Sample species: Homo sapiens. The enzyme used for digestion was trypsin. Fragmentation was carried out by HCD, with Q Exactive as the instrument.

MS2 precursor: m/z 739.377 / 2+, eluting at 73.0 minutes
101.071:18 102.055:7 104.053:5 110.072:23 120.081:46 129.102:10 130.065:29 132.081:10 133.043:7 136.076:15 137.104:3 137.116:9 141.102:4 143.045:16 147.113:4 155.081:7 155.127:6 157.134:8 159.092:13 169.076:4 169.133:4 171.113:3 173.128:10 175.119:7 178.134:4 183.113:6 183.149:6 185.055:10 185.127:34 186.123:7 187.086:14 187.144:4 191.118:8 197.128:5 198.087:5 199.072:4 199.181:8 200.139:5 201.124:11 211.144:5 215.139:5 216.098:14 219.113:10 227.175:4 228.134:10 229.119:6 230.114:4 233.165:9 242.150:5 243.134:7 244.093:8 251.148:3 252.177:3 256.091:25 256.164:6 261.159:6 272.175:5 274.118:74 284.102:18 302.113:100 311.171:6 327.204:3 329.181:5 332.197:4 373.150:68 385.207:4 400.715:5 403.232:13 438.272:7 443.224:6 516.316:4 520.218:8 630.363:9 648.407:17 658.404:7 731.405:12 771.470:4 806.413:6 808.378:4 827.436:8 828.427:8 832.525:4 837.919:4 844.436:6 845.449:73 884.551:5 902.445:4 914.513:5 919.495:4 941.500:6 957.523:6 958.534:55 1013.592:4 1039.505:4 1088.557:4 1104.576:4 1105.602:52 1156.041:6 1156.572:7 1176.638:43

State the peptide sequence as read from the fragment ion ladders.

Since the precursor at m/z 739.377 has charge 2+, its neutral mass is 1476.739 Da.

y series | from C-terminus | start H2O + H+ (19.018):
y1 185.127: +166.109 = R(+10.01)
y2 256.164: +71.037 = A
y3 403.232: +147.068 = F
y4 516.316: +113.084 = L/I
y5 630.363: +114.047 = N
y6 731.405: +101.042 = T
y7 845.449: +114.044 = N
y8 958.534: +113.085 = L/I
y9 1105.602: +147.068 = F
y10 1176.638: +71.036 = A
The whole peptide (MH+) lies 301.11 above the last y ion, matching a gap that could be D + W

b series, read from the N-terminus, starting from a proton (1.007):
b2 302.113: +301.106 = a gap that could be D + W
b3 373.150: +71.037 = A
b4 520.218: +147.068 = F

Sequence with mass gaps: {301.106}AFLNTNLFAR(+10.01). Any L could be I.

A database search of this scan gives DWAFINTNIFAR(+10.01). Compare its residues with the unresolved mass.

DW weighs 301.106, for the gap of 301.106.
The whole peptide comes to 1476.739 Da, against 1476.739 measured.

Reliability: very strong, 99%
Assigned peaks: y(1)+ (185.127), y(2)+ (256.164), y(3)+ (403.232), y(4)+ (516.316), y(5)+ (630.363), y(6)+ (731.405), y(7)+ (845.449), y(8)+ (958.534), y(9)+ (1105.602), y(10)+ (1176.638), b(2)+ (302.113), b(3)+ (373.150), b(4)+ (520.218), y(7)-H2O+ (827.436), y(7)-NH3+ (828.427), y(8)-NH3+ (941.500), b(2)-H2O+ (284.102), a(2)+ (274.118), int AF-CO (191.118), int NT-H2O (198.087), int IN-CO (200.139), int NT (216.098), int AF (219.113), int IN (228.134), int FI-CO (233.165), int FI (261.159), int INT-H2O (311.171), int INT (329.181), int AFI (332.197), int INTN (443.224), Imm-F (120.081), Imm-W (159.092)